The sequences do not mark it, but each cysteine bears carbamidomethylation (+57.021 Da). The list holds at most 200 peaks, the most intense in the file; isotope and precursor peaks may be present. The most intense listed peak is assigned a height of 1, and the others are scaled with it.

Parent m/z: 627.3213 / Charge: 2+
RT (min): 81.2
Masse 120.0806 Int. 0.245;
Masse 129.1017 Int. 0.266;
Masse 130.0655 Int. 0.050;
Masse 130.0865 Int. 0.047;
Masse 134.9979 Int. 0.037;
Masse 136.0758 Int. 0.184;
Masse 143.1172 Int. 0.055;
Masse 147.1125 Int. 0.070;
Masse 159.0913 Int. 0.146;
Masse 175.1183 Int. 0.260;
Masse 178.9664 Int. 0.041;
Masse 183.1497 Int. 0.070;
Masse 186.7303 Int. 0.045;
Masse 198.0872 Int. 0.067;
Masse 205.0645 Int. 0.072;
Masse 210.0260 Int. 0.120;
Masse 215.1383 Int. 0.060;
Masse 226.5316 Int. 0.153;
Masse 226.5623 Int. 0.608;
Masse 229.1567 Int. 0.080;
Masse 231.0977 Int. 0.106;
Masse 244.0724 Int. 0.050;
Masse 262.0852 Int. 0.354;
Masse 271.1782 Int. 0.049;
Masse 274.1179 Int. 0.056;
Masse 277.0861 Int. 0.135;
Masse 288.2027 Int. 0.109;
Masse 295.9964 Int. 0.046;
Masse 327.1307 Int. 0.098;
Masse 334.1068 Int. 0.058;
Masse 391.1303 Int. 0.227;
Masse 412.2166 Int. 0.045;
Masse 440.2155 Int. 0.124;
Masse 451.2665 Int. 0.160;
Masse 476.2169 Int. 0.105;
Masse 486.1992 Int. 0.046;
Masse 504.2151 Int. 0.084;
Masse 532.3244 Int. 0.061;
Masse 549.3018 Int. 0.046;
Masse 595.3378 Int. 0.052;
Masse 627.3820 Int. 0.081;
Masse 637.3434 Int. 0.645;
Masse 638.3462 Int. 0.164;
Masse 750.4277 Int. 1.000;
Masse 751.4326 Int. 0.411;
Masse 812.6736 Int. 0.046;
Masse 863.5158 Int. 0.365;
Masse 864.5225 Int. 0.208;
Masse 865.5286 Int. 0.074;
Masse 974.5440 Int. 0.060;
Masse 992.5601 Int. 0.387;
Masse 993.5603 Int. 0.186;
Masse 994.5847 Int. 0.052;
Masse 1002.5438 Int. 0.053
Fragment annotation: 175.1183 y1 +R, 288.2027 y2 +L, 451.2665 y3 +Y, 637.3434 y4 +W, 750.4277 y5 +I, 863.5158 y6 +I, 992.5601 y7 +E, 262.0852 b3 +GGM[Oxidation], 391.1303 b4 +E, 504.2151 b5 +I, 271.1782 y2-17, 974.5440 y7-18, 198.0872 b3-64, 244.0724 b3-18, 327.1307 b4-64, 440.2155 b5-64, 486.1992 b5-18, 476.2169 a5, 205.0645 internal GM[Oxidation], 277.0861 internal M[Oxidation]E, 334.1068 internal GM[Oxidation]E, 136.0758 immonium Y, 159.0913 immonium W, 638.3462 y4 iso1, 751.4326 y5 iso1, 864.5225 y6 iso1, 865.5286 y6 iso2, 993.5603 y7 iso1
Plausible peptides: {"GGM[Oxidation]EIIWYLR": "low, 50%", "GGM[Oxidation]EIIWYIR": "low, 50%"}

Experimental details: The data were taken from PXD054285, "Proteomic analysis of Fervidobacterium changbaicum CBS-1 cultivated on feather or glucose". The sample originates from Fervidobacterium changbaicum. The sample: strain: CBS-1; genome: CP026721. Proteins were proteolysed with trypsin. The peptides were measured on Orbitrap Exploris 480.